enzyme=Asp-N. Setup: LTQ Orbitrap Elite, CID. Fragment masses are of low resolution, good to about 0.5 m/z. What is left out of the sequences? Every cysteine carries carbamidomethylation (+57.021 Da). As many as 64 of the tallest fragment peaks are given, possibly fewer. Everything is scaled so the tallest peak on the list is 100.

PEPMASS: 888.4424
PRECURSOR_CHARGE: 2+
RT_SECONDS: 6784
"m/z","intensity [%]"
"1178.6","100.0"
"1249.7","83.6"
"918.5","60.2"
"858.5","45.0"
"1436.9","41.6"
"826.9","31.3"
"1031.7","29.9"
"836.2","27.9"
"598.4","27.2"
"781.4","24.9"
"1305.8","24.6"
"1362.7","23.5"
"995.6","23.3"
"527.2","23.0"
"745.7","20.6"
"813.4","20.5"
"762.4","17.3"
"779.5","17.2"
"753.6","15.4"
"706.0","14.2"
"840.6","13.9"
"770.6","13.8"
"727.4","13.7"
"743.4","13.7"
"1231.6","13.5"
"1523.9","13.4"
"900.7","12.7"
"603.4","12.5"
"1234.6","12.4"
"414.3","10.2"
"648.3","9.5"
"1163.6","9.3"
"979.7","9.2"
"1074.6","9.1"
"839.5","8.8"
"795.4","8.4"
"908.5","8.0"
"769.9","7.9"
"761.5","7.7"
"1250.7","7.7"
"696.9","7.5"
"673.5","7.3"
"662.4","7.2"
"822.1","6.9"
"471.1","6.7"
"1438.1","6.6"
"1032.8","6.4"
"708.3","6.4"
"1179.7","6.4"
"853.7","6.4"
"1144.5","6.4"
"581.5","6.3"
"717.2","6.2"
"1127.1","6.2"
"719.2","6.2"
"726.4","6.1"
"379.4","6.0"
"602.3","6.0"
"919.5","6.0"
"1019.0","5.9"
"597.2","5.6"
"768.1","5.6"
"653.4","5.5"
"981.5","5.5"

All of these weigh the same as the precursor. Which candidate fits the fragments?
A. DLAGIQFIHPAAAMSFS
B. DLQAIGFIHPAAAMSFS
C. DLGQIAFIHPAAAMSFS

C, i.e. DLGQIAFIHPAAAMSFS.

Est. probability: 99%
Annotated peaks:
414.3 → b4
471.1 → y4
527.2 → b5
598.4 → b6
653.4 → b13++
727.4 → b7-H2O
762.4 → b15++
781.4 → y8
822.1 → y16-H2O++
826.9 → b16-H2O++
836.2 → b16++
840.6 → b8-H2O
858.5 → b8
918.5 → y9
919.5 → y9 iso1
995.6 → b9
1031.7 → y10
1032.8 → y10 iso1
1074.6 → b10-H2O
1163.6 → b11
1178.6 → y11
1179.7 → y11 iso1
1231.6 → y12-H2O
1234.6 → b12
1249.7 → y12
1250.7 → y12 iso1
1305.8 → b13
1362.7 → y13
1436.9 → b14
1523.9 → b15